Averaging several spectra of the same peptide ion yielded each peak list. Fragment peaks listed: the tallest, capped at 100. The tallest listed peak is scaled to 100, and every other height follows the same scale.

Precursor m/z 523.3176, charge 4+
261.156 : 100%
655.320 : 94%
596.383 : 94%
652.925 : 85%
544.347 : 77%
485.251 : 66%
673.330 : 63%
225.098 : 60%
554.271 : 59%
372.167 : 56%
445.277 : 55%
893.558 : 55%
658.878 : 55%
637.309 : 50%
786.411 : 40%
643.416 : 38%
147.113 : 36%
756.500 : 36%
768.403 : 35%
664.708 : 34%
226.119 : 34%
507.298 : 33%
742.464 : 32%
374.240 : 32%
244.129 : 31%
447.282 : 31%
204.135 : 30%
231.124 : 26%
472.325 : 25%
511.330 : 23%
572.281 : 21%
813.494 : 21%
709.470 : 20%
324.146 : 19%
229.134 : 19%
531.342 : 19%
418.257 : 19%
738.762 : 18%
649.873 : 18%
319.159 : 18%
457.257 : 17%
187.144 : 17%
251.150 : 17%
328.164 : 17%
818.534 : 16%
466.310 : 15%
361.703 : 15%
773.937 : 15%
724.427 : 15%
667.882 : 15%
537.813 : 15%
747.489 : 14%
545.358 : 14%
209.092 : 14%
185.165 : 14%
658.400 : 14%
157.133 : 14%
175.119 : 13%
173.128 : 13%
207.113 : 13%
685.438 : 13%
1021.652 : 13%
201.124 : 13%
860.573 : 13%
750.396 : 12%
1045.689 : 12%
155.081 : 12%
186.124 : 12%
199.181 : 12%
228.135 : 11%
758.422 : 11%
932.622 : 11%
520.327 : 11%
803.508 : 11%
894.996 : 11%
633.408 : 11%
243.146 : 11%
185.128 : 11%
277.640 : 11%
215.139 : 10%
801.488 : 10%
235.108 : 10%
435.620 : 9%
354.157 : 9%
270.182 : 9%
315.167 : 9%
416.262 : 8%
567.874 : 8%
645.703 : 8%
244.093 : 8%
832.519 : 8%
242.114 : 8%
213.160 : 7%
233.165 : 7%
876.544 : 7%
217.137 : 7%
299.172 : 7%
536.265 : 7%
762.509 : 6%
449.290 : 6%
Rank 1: HSFISTLLGIKHLVVAINK [very strong, 99%]
Formula: C98H164N26O24 | Monoisotopic mass: 2089.2412 Da | Matched intensity: 67% | From protein: Sulfate adenylyltransferase subunit 1 (cysN, P23845) | Location: 151-169 | Taxon: Escherichia coli
Labelled peaks:
y1 147.113
int(AI-CO) 157.133
int(IS-CO) 173.128
int(AI) 185.128
int(LV-CO) 185.165
int(TL-CO) 187.144
int(IS) 201.124
int(SF-CO) 207.113
int(LV) 213.160
int(TL) 215.139
b2 225.098
int(IN) 228.135
int(SF) 235.108
y2-H2O 243.146
y2-NH3 244.129
int(HL) 251.150
y2 261.156
int(VVA) 270.182
b5-H2O++ 277.640
int(AIN) 299.172
b6-H2O++ 328.164
b3-H2O 354.157
b3 372.167
y3 374.240
y12+++ 435.620
y4 445.277
y8++ 447.282
int(HLVV) 449.290
a4 457.257
b4 485.251
y9++ 511.330
y5 544.347
y5 isotope 545.358
b5-H2O 554.271
y10++ 567.874
b5 572.281
y11++ 596.383
y6 643.416
y12++ 652.925
b6-H2O 655.320
b12-H2O++ 658.878
b12++ 667.882
b6 673.330
y13++ 709.470
b13++ 724.427
y7 756.500
a7 758.422
b7-H2O 768.403
b7 786.411
y15++ 803.508
y8 893.558
y9 1021.652

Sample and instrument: organism=Escherichia coli. Peptide fragmentation: HCD.